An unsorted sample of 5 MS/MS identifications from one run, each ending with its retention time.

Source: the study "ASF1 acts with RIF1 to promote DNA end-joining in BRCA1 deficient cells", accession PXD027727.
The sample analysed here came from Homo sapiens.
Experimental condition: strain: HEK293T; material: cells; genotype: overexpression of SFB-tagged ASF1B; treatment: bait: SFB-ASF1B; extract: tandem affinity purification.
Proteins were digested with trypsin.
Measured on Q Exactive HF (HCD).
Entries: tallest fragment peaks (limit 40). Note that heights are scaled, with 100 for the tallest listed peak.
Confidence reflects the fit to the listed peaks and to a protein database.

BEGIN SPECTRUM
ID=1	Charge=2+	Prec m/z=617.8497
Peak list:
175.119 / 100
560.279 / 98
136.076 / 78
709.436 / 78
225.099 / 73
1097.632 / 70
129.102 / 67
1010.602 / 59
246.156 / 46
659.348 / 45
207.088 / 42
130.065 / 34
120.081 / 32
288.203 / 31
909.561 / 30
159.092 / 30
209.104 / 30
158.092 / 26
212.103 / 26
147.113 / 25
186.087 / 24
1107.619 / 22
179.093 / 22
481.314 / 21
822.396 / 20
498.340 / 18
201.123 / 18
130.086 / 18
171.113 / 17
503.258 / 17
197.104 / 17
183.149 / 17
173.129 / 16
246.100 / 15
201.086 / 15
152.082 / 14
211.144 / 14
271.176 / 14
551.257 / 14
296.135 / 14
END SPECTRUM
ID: HSTSLPNPLLR - near certain
What each peak is: y1 at 175.119 | y2 at 288.203 | y4 at 498.340 | y6 at 709.436 | y9 at 1010.602 | y10 at 1097.632 | b2 at 225.099 | y1-NH3 at 158.092 | y2-NH3 at 271.176 | y4-NH3 at 481.314 | b2-H2O at 207.088 | a2 at 197.104 | internal SL-CO at 173.129 | internal LP-CO at 183.149 | internal SL at 201.123 | internal LP at 211.144 | internal PN at 212.103
RT: 37.2 min

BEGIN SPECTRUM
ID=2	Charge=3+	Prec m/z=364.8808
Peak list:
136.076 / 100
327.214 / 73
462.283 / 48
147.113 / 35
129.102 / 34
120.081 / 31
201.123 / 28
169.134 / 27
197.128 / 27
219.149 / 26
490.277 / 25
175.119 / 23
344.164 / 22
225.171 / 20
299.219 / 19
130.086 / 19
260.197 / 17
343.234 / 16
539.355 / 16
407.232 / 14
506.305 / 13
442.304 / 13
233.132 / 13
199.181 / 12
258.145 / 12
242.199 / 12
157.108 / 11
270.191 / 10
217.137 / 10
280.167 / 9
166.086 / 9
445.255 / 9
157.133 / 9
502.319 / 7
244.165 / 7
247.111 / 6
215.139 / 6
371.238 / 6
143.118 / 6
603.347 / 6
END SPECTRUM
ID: RIGYPVM[Oxidation]IK - near certain
What each peak is: y1 at 147.113 | y2 at 260.197 | y3 at 407.232 | y4 at 506.305 | y5 at 603.347 | b2 at 270.191 | b3 at 327.214 | b4 at 490.277 | y1-H2O at 129.102 | y1-NH3 at 130.086 | y3-CH4SO at 343.234 | y4-CH4SO at 442.304 | y5-CH4SO at 539.355 | a2 at 242.199 | a3 at 299.219 | a4 at 462.283 | internal PV-CO at 169.134 | internal PV at 197.128 | internal VM[Oxidation] at 247.111 | internal PVM[Oxidation] at 344.164 | Y immonium at 136.076
RT: 35.8 min

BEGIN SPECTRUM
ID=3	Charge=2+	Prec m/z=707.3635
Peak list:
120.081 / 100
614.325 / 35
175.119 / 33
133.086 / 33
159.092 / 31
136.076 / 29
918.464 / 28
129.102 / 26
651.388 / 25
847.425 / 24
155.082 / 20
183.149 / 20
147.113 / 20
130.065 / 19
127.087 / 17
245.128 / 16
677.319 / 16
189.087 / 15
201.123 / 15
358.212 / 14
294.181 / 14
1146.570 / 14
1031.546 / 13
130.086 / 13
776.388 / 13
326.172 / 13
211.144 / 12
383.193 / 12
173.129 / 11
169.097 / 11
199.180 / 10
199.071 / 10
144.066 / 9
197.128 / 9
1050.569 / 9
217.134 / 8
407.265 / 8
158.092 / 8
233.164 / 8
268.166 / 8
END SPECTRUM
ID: GPLDLAAVWMQGR - very likely
What each peak is: y1 at 175.119 | y5 at 677.319 | y6 at 776.388 | y7 at 847.425 | y8 at 918.464 | y9 at 1031.546 | y10 at 1146.570 | b2 at 155.082 | b3 at 268.166 | b4 at 383.193 | y1-NH3 at 158.092 | a2 at 127.087 | internal PLD at 326.172 | W immonium at 159.092
RT: 67.6 min

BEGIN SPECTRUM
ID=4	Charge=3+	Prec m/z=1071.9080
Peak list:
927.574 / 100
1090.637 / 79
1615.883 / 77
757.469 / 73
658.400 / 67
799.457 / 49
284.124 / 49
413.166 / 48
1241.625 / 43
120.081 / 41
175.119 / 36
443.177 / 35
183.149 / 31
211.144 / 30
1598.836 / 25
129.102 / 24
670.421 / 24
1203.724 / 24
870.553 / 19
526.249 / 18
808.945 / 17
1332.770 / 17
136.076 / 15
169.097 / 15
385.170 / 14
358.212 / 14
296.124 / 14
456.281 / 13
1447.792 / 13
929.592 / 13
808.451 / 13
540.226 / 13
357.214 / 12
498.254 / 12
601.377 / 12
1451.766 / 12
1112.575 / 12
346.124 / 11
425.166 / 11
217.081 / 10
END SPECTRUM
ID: KLDVTIEPSEEPLFPADELYGIVGANLKR - near certain
What each peak is: y1 at 175.119 | y5 at 601.377 | y6 at 658.400 | y7 at 757.469 | y8 at 870.553 | y9 at 927.574 | y10 at 1090.637 | y11 at 1203.724 | y12 at 1332.770 | y13 at 1447.792 | y15 at 1615.883 | y15++ at 808.451 | b3 at 357.214 | b4 at 456.281 | b6 at 670.421 | b7 at 799.457 | b10 at 1112.575 | b11 at 1241.625 | b13 at 1451.766 | b14 at 1598.836 | internal PA at 169.097 | internal PL-CO at 183.149 | internal PL at 211.144 | internal SE at 217.081 | internal PAD at 284.124 | internal SEE at 346.124 | internal PLF at 358.212 | internal PADE at 413.166 | internal EPSE at 443.177 | internal PADEL at 526.249 | internal PSEEP at 540.226 | F immonium at 120.081 | Y immonium at 136.076 | y15++ iso1 at 808.945
RT: 68.2 min

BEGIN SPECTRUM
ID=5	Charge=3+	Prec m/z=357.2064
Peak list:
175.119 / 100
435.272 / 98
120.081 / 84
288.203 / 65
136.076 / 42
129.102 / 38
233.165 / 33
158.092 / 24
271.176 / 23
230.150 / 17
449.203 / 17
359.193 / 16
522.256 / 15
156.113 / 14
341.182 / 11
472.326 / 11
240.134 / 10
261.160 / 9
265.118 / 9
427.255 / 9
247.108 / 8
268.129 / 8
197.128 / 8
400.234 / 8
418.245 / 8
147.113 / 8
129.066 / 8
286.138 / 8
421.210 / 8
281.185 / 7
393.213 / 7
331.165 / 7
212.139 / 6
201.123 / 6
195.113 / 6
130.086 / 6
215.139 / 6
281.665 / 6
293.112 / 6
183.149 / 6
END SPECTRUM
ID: TKEYIFLR - near certain
What each peak is: y1 at 175.119 | y2 at 288.203 | y3 at 435.272 | b2 at 230.150 | b3 at 359.193 | b4 at 522.256 | y1-NH3 at 158.092 | y2-NH3 at 271.176 | y3-NH3 at 418.245 | b2-H2O at 212.139 | b3-H2O at 341.182 | internal IF-CO at 233.165 | internal IF at 261.160 | internal EY-CO at 265.118 | internal EY at 293.112 | internal KEY at 421.210 | F immonium at 120.081 | Y immonium at 136.076
RT: 37.2 min